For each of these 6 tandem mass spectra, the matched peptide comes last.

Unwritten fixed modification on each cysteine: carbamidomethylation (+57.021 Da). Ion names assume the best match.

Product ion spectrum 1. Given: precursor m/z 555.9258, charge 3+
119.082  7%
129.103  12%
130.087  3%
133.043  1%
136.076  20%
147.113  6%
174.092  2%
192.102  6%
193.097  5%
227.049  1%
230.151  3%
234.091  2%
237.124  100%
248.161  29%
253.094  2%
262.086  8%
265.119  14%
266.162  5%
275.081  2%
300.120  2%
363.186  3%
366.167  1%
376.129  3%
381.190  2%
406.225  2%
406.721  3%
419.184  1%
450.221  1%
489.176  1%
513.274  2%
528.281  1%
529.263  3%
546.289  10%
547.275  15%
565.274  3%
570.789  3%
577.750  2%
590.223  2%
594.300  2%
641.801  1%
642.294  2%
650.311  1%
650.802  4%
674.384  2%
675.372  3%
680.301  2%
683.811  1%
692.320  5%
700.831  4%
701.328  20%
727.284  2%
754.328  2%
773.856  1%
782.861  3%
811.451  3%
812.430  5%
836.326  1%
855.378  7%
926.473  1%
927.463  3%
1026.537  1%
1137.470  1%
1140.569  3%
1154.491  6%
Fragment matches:
a2	237.124
y2	248.161
y12^2	701.328
Imm-Y	136.076
y5	547.275
b2	265.119
y1-H2O	129.103
TC internal	262.086
y1	147.113
y7	812.430
y12-H2O^2	692.320
HK internal	266.162
y11^2	650.802
y2-H2O	230.151
y8	927.463
y1-NH3	130.087
y6	675.372
TCN internal	376.129
y3	363.186
y10^2	570.789
y7^2	406.721
y10	1140.569
y5-H2O	529.263
y13^2	782.861
DHK internal	381.190
PSN(deam) internal	300.120
TC-CO internal	234.091
CN internal	275.081
y11-NH3^2	642.294
DH internal	253.094
y9	1026.537
b7-H2O	836.326
y11-H2O^2	641.801
y4	450.221
b3	366.167
Imm-C(cam)	133.043
y13-H2O^2	773.856
CNVD internal	489.176
Proposed peptide: TYTCNVDHKPSN(deam)TK (probable, 90%)
Explained intensity: 79%
Neutral mass: 1664.756 Da

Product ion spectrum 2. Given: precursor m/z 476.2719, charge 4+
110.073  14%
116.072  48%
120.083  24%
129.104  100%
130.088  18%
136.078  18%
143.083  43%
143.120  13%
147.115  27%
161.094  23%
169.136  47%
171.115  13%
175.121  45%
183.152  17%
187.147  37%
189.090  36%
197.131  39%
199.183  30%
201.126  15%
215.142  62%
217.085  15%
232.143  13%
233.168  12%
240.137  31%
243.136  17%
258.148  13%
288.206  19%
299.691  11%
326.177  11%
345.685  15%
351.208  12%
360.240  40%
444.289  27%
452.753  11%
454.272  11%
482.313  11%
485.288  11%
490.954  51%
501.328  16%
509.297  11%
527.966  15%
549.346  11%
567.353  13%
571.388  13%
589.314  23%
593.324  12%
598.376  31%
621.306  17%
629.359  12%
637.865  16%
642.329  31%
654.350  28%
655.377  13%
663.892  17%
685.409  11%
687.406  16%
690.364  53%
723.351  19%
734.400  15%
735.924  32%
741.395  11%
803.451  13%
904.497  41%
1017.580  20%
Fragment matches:
y6	690.364
y1	175.121
y8	904.497
y3	360.240
y5	589.314
y9	1017.580
y6^2	345.685
y2	232.143
y7	803.451
y8^2	452.753
y9^2	509.297
Proposed peptide: (ac)-RSTGKANKITITNDKGR (confident, 99%)
Explained intensity: 19%
Neutral mass: 1901.058 Da

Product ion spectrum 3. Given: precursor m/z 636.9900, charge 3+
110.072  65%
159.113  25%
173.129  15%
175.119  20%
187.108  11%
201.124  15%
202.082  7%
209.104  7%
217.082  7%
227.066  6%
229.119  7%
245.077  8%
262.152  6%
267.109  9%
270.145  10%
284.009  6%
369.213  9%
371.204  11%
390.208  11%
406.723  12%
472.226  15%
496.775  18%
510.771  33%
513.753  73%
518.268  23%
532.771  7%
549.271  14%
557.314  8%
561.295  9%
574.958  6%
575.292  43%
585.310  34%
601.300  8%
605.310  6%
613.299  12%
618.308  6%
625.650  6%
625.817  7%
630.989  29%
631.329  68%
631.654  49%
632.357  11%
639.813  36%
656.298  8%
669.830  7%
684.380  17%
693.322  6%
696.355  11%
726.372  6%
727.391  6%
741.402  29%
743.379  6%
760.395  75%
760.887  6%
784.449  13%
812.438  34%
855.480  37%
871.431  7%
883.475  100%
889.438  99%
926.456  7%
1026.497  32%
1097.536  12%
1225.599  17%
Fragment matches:
b9	883.475
y7	889.438
y6	760.395
y8^2	513.753
Imm-H	110.072
b11^2	575.292
a9	855.480
b12^2	639.813
b8	812.438
b5	585.310
b10^2	510.771
y8	1026.497
b7	741.402
precursor-H2O^3	630.989
y4	518.268
y1	175.119
b6	684.380
y11	1225.599
b4	472.226
y9^2	549.271
b8^2	406.723
y9	1097.536
y11^2	613.299
b13^2	696.355
y3	390.208
b7^2	371.204
HE internal	267.109
a5	557.314
y7-H2O	871.431
AH internal	209.104
NS internal	202.082
y2	262.152
Proposed peptide: RNSNLVGAAHEELQQSR (probable, 90%)
Explained intensity: 71%
Neutral mass: 1907.948 Da

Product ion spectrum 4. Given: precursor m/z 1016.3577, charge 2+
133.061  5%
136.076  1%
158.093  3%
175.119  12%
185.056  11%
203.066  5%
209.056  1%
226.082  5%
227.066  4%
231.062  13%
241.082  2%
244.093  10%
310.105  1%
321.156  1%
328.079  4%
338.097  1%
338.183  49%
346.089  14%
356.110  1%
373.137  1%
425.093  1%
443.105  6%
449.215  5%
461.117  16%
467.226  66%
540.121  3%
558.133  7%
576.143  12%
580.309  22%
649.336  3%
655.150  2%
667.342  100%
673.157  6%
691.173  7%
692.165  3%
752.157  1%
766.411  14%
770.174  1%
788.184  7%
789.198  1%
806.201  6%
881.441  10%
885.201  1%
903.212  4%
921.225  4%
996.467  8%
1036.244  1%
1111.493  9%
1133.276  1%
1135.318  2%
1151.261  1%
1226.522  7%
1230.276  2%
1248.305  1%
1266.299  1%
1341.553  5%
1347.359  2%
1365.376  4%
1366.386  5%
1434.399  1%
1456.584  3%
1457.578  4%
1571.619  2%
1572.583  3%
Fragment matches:
y5	667.342
y3	467.226
y2	338.183
y4	580.309
b4	461.117
b3	346.089
y6	766.411
b2	231.062
y1	175.119
b5	576.143
y7	881.441
y9	1111.493
y8	996.467
y10	1226.522
b6	691.173
b5-H2O	558.133
b7-H2O	788.184
b7	806.201
b6-H2O	673.157
b4-H2O	443.105
y11	1341.553
y3-H2O	449.215
b12 M+1	1366.386
a2	203.066
b8-H2O	903.212
b8	921.225
b3-H2O	328.079
b12	1365.376
y12 M+1	1457.578
y12	1456.584
y5-H2O	649.336
y1-NH3	158.093
b12-H2O	1347.359
b11-H2O	1248.305
b11	1266.299
b9	1036.244
y2-NH3	321.156
Imm-Y	136.076
b10-H2O	1133.276
b13-H2O	1434.399
Proposed peptide: DDDDDDDDDDDVSIEYR (confident, 99%)
Explained intensity: 87%
Neutral mass: 2030.701 Da

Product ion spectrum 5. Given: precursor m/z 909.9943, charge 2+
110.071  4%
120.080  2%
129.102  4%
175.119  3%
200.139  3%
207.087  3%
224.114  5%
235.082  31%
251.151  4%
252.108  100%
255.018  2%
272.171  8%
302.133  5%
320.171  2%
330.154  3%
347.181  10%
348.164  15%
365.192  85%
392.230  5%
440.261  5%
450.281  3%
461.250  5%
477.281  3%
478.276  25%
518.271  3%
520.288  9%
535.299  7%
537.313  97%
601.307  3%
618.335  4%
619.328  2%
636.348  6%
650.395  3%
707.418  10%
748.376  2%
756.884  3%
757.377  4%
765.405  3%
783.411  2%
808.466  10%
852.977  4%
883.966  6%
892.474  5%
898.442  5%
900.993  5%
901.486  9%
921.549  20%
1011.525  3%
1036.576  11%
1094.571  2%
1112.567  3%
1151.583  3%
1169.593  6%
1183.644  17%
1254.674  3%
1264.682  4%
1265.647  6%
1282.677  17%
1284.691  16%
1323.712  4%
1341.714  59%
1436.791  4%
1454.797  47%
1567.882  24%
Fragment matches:
b2	252.108
y5	537.313
b3	365.192
y13	1341.714
y14	1454.797
b2-NH3	235.082
b4	478.276
y15	1567.882
y9	921.549
b12	1282.677
y11	1183.644
y12	1284.691
b3-NH3	348.164
y10	1036.576
y7	707.418
y8	808.466
b3-H2O	347.181
precursor-NH3^2	901.486
y5-NH3	520.288
y2	272.171
b5	535.299
b6	636.348
b11	1169.593
b12-NH3	1265.647
b4-NH3	461.250
y4	440.261
b8	898.442
a2	224.114
precursor-H2O^2	900.993
Imm-H	110.071
b6-H2O	618.335
y14-H2O	1436.791
y16^2	852.977
y13-H2O	1323.712
HL internal	251.151
y1	175.119
b9	1011.525
a12	1254.674
b7-H2O	765.405
y6	650.395
a4	450.281
b11-H2O	1151.583
b10	1112.567
b5-NH3	518.271
b7	783.411
Imm-F	120.080
b10-H2O	1094.571
Proposed peptide: NHLLGTFDLTGIPPAPR (confident, 99%)
Explained intensity: 93%
Neutral mass: 1817.974 Da

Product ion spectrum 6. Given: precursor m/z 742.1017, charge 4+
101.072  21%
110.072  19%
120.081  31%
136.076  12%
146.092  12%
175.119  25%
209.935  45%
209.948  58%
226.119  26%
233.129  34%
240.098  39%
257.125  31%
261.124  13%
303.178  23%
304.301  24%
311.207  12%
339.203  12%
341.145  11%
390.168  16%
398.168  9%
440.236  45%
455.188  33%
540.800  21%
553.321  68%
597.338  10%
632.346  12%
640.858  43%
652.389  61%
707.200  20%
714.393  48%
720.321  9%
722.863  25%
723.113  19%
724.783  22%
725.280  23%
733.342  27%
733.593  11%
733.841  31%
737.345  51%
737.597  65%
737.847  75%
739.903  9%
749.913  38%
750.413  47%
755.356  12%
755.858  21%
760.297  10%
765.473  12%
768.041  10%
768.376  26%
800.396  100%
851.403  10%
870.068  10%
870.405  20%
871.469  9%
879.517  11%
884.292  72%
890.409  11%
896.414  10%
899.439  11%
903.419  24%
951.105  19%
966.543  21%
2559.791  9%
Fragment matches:
precursor-NH3^4	737.847
y4	553.321
precursor-H2O^4	737.597
y5	652.389
y12^2	714.393
y13^2 M+1	750.413
y3	440.236
y11^2	640.858
y13^2	749.913
Imm-F	120.081
y1	175.119
y2	303.178
y8	966.543
Imm-Q	101.072
y9^2	540.800
y22^3	870.405
Imm-H	110.072
PYE internal	390.168
y11-NH3^2	632.346
Imm-Y	136.076
y6	765.473
y7	879.517
y10^2	597.338
Proposed peptide: (ac)-GEKPYECSECGKAFSLNSNLVLHQR (confident, 99%)
Explained intensity: 43%
Neutral mass: 2964.378 Da

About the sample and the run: The sample comes from Homo sapiens. Which fragmentation method? HCD.